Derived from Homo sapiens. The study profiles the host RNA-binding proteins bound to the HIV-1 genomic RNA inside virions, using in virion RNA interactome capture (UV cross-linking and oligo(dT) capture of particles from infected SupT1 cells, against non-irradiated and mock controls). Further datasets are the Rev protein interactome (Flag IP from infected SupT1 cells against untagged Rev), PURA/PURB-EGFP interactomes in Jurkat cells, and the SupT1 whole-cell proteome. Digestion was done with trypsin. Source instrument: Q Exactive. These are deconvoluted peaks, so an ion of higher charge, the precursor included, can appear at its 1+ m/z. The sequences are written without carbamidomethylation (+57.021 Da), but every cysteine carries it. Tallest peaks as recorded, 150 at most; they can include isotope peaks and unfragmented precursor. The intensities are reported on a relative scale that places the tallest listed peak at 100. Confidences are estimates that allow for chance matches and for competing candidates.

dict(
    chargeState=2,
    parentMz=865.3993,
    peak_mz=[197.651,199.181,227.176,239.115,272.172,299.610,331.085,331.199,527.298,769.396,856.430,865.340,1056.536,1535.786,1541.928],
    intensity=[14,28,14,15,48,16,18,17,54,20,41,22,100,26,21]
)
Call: NSPNNM[+15.9949]SLSNQPGTPR
Estimated probability: 90%
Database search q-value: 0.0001
Source protein: Single-stranded DNA-binding protein 2 (SSBP2, P81877)
Location: 320-335
Precursor neutral mass: 1728.784 Da
Residues the ladder does not order: N1-M6, S7-L8, N10-Q11, P12-T14, P15-R16
Ions assigned:
y2	272.172
y5	527.298
y7	769.396
y8	856.430
y10	1056.536